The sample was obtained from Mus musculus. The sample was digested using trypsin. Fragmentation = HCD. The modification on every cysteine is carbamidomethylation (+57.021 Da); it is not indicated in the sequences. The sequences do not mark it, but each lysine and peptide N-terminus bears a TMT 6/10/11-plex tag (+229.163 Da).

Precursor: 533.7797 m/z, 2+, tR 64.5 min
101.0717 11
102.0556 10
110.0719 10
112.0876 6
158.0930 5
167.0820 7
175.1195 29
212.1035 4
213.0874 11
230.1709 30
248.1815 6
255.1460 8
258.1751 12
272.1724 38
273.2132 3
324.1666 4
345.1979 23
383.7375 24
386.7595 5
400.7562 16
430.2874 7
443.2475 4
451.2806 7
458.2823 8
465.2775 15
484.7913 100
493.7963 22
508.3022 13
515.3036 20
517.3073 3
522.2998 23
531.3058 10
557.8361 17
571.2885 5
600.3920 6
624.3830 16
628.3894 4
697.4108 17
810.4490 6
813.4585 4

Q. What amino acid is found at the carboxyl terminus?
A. Arginine (R).

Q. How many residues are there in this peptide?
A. Length: 7 residues.

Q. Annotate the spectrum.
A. R-NH3 immonium 112.0876; y1-NH3 158.0930; y1 175.1195; cleaved tag 230.1709; y2-NH3 255.1460; y2 272.1724; b1 345.1979; a2 430.2874; b2 458.2823; p-H3PO4(2+) 484.7913; b3 515.3036; a4 600.3920; y6-H3PO4 624.3830; b4 628.3894; b5-H3PO4 697.4108

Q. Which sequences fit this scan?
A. DIGLS[Phospho]PR
Conf.: 0.90
Other contenders: DLGLS[Phospho]PR [0.05]
I/L variants: identical fragment masses.

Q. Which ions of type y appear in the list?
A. y1 and y2.

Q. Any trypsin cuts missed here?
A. Zero missed sites.

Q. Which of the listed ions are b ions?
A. b1, b2, b3 and b4.